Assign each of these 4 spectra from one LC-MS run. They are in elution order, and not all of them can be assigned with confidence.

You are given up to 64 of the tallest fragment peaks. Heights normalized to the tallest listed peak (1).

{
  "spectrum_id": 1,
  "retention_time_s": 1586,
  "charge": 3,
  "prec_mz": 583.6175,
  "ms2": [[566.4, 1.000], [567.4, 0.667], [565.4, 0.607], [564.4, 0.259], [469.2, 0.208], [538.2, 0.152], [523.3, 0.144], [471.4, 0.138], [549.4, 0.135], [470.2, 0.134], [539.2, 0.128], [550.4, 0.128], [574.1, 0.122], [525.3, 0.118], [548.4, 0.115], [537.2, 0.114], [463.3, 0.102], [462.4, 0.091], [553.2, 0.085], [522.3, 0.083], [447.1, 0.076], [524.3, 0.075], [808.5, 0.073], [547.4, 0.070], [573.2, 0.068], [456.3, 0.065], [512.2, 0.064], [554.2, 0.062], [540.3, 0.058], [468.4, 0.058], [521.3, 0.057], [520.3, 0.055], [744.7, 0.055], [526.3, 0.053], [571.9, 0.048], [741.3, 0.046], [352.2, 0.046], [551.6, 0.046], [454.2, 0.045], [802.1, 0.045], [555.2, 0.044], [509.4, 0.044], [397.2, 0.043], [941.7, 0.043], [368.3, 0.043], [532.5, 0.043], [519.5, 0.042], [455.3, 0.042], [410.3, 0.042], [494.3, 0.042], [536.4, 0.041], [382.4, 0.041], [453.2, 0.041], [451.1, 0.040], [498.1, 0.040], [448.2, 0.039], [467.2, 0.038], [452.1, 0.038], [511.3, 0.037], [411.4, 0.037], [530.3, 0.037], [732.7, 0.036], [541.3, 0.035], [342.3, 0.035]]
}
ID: HMQANPEPPKKN[+0.9840]NDK
Estimated confidence: 0.45
Other possibilities: HMQANPEPPKKNN[+0.9840]DK (0.40)
Ion assignments, assuming the first:
471.4,y8++
538.2,y14+++
397.2,b3
808.5,b7
462.4,y8-H2O++
565.4,b10++ or b5-NH3

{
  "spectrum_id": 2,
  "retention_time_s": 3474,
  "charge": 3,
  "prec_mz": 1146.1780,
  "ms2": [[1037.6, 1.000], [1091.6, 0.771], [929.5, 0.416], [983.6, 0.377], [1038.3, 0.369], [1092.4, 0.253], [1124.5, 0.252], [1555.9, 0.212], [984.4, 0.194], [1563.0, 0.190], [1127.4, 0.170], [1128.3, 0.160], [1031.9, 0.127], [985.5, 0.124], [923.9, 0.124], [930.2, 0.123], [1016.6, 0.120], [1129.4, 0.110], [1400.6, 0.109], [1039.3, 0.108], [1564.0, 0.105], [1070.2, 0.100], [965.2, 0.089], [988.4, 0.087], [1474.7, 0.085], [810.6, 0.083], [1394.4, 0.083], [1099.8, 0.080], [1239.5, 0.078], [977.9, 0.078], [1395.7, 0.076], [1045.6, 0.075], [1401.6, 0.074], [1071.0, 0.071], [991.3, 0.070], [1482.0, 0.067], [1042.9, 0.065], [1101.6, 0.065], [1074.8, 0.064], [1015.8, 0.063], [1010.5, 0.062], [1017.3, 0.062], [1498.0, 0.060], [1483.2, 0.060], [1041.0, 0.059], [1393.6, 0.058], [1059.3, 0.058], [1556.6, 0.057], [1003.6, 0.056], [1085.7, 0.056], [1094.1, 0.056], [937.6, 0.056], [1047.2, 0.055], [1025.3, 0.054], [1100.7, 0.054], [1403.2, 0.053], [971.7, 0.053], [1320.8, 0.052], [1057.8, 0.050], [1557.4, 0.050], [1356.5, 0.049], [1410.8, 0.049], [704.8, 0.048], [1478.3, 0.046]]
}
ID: HGTTHGQTGDTSGHSQ[+0.9840]SGHGQSTQSGSSTTGRRR
Estimated confidence: 0.40
Other possibilities: HGTTHGQ[+0.9840]TGDTSGHSQSGHGQSTQSGSSTTGRRR (0.05)
Ion assignments, assuming the first:
923.9,y18++
988.4,y19++
1031.9,y20++
1091.6,y21-H2O++
1356.5,b14-H2O
965.2,b20++ or b30+++

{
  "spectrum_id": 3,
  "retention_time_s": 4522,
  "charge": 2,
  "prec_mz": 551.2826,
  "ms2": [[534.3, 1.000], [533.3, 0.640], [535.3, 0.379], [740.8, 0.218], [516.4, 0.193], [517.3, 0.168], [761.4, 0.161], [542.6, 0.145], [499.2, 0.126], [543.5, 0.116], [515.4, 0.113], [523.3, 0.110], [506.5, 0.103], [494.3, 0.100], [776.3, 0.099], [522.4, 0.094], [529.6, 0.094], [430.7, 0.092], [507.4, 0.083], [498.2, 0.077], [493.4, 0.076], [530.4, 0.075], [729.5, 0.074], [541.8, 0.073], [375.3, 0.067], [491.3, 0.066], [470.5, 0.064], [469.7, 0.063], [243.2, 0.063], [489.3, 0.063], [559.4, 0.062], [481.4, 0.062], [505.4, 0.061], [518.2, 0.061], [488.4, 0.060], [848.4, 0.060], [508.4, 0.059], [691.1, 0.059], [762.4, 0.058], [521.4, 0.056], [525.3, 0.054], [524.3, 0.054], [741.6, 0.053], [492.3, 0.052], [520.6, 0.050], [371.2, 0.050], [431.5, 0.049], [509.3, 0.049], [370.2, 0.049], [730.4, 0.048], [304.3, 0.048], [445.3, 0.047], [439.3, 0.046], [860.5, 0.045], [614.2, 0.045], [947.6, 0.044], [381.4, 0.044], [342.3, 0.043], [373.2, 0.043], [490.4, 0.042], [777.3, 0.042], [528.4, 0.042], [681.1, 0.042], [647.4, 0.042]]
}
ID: not identified

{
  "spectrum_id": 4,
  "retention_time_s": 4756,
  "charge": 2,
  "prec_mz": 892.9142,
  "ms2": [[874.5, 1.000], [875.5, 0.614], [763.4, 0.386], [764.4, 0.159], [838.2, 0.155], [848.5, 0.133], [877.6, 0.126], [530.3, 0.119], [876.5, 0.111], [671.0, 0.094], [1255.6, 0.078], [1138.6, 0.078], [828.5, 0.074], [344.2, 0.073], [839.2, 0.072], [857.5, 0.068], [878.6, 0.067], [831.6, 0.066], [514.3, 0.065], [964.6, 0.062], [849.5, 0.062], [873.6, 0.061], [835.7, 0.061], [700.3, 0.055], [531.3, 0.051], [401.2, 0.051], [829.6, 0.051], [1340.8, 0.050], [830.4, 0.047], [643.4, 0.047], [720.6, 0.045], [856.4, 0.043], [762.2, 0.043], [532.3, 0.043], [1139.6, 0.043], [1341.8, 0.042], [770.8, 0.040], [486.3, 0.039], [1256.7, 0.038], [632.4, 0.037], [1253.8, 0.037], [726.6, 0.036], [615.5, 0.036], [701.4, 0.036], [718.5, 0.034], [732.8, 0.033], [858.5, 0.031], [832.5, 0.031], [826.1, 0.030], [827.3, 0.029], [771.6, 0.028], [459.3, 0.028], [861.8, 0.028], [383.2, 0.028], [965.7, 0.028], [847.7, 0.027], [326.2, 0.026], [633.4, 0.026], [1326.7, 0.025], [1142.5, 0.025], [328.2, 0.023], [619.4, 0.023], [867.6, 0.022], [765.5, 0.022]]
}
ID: DETVSDC[+71.0371]SPHIANIGR
Estimated confidence: 0.70
Ion assignments:
459.3,y4
530.3,y5
643.4,y6
877.6,y8
964.6,y9
1138.6,y10
1253.8,y11
1340.8,y12
671.0,y12++
532.3,b5
1142.5,b10
1255.6,b11
1326.7,b12
763.4,y7-NH3
514.3,b5-H2O
531.3,y5 isotope
764.4,y7-NH3 isotope
878.6,y8 isotope
965.7,y9 isotope
1139.6,y10 isotope
1256.7,b11 isotope
1341.8,y12 isotope

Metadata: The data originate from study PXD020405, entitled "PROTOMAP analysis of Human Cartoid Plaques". Sample origin: Homo sapiens. 100 µg protein extract separated on 10% SDS-PAGE; each lane cut into 22 bands, in-gel trypsin digestion; label-free LC-MS/MS on LTQ or LTQ Orbitrap Velos. Recorded for this sample: material: carotid atherosclerotic plaque tissue; clinical group: carotid atherosclerosis; method: SDS-PAGE in-gel tryptic digest, label-free LC-MS/MS; fraction: gel band 17. Proteins were cut into peptides with trypsin. Fragmentation type: CID. MS2 resolution: low (0.5 m/z tolerance).